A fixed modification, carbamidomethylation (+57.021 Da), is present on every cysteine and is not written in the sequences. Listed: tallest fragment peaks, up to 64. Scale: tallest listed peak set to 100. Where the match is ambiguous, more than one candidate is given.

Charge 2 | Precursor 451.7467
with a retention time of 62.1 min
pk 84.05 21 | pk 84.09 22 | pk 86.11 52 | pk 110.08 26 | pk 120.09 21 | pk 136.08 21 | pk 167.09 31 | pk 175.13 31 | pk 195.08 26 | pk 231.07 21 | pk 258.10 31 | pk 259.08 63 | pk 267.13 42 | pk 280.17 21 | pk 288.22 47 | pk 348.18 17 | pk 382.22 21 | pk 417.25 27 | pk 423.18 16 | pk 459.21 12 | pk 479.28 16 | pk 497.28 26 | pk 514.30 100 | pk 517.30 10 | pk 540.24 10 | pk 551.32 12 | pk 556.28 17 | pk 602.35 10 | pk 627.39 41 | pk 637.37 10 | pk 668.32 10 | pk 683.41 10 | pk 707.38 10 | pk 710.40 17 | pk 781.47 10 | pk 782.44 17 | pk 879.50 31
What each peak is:
417.25 → y(3) +EIR
514.30 → y(4) +P
627.39 → y(5) +L
497.28 → y(4)-NH3
Top candidate: QM[Oxidation]LPEIR (confidence 90%)
Mods: oxidation on M2
Precursor error: +10.7 ppm
Explained intensity: 21%
Bond coverage: 3 of 6
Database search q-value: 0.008
Order not fixed by the main ion series: Q1-M2, E5-R7

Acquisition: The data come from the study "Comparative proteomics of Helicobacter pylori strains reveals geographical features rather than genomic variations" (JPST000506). Recorded for this sample: organism: Helicobacter pylori. Proteins were digested with trypsin.